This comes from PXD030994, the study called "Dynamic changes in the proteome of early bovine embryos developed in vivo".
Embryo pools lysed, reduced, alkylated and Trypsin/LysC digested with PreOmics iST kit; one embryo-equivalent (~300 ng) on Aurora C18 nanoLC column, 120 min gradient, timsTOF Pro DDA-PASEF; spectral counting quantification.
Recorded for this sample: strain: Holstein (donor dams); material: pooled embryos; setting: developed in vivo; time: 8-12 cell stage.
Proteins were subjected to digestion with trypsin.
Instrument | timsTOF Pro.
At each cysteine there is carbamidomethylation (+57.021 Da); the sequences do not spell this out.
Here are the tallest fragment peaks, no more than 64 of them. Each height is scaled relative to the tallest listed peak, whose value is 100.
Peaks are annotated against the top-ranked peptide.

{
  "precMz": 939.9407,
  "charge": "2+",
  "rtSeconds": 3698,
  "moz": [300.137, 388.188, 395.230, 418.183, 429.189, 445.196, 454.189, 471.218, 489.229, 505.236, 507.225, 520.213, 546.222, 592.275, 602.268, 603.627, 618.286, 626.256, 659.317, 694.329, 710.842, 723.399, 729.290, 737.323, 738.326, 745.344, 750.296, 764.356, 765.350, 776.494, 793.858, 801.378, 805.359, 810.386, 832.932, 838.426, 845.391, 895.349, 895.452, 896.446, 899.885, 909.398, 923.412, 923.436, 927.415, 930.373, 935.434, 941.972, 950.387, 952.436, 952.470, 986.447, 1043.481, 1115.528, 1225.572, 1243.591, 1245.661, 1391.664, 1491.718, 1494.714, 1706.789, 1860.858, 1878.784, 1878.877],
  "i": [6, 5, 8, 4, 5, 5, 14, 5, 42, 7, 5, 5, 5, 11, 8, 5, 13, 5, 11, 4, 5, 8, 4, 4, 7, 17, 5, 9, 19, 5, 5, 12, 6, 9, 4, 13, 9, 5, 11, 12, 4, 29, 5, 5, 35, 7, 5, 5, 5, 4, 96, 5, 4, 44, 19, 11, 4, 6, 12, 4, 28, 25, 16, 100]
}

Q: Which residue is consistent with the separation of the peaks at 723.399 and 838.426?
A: The gap comes to 115.027. The residue that fits is aspartate (D), residue mass 115.027.

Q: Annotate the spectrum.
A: 388.188 (b4), 395.230 (y3), 471.218 (b5-H2O), 489.229 (b5), 505.236 (internal QTFQ), 618.286 (b6-H2O), 723.399 (y6), 764.356 (b7), 801.378 (y14-H2O++), 810.386 (y14++), 838.426 (y7), 845.391 (y15-NH3++), 895.452 (y8), 909.398 (b8-H2O), 927.415 (b8), 935.434 (y9-NH3), 952.470 (y9), 1115.528 (y10), 1225.572 (y11-H2O), 1243.591 (y11), 1491.718 (y13), 1706.789 (y15), 1878.877 (p)

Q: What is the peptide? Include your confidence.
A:
1. ATSQTFQYGGDLTNTFK (confidence 99%)